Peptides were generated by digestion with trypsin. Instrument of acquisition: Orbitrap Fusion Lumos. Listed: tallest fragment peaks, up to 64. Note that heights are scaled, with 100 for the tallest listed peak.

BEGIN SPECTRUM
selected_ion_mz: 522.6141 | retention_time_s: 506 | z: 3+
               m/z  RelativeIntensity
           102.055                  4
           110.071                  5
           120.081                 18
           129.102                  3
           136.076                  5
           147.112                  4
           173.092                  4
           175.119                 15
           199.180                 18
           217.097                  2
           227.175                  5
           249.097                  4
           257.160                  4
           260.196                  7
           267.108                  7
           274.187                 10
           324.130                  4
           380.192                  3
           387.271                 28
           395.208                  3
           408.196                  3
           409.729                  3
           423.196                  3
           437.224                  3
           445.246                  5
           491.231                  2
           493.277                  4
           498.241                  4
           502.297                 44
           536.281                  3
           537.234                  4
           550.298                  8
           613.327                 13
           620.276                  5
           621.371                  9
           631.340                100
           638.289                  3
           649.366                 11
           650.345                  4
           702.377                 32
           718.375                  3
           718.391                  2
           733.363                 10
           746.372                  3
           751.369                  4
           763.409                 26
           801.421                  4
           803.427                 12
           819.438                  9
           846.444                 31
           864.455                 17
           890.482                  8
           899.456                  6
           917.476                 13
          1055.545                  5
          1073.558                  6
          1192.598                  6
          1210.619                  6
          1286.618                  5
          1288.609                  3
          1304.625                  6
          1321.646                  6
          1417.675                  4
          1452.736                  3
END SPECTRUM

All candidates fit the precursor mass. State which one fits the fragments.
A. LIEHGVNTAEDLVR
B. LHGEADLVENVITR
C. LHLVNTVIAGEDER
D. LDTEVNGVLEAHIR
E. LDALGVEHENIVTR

Candidate A, LIEHGVNTAEDLVR. Matched b and y ions stand at 17 for A, 2 for B, 2 for C, 2 for D and 2 for E.

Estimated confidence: 99%
Peak identities:
imm. E: 102.055
imm. H: 110.071
internal TA: 173.092
y1: 175.119
a2: 199.180
b2: 227.175
internal EH-H2O: 249.097
y2-NH3: 257.160
internal EH: 267.108
y2: 274.187
internal EHG: 324.130
internal IEH: 380.192
y3: 387.271
internal HGVN: 408.196
internal EHGV: 423.196
b4: 493.277
y4: 502.297
b5: 550.298
y5-H2O: 613.327
a6: 621.371
y5: 631.340
b6: 649.366
y6: 702.377
b7: 763.409
y7: 803.427
b8-H2O: 846.444
b8: 864.455
y8-H2O: 899.456
y8: 917.476
y10-H2O: 1055.545
y10: 1073.558
y11-H2O: 1192.598
y11: 1210.619
y12-H2O: 1321.646
y13: 1452.736